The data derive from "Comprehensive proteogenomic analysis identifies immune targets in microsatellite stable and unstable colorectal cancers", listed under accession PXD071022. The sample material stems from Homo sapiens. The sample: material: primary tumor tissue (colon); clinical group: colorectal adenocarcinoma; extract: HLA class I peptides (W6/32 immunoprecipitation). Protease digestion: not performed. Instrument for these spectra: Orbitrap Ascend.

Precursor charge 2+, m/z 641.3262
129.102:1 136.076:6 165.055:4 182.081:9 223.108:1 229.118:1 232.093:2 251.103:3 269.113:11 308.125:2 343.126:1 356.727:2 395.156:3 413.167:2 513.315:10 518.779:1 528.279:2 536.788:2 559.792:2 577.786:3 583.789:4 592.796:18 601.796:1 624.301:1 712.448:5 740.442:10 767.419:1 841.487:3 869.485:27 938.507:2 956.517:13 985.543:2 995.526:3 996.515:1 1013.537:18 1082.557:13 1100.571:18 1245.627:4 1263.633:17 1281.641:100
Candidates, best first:
  RKLDQVESGSY, probability 99%
PTMs: none; Chemical formula: C54H88N16O20; Precursor error: +1.4 ppm; Share of listed intensity explained: 80%; Bond coverage: 6 of 10; Measured neutral mass: 1280.638 Da
Ion assignments: 182.081 = y1+; 269.113 = y2+; 413.167 = y4+; 513.315 = b4+; 740.442 = b6+; 869.485 = b7+; 956.517 = b8+; 1013.537 = b9+; 1100.571 = b10+; 251.103 = y2-H2O+; 308.125 = y3-H2O+; 395.156 = y4-H2O+; 938.507 = b8-H2O+; 995.526 = b9-H2O+; 996.515 = b9-NH3+; 1082.557 = b10-H2O+; 712.448 = a6+; 841.487 = a7+; 985.543 = a9+; 1281.641 = parent+; 229.118 = internal-LD; 232.093 = internal-SGS; 136.076 = Y immonium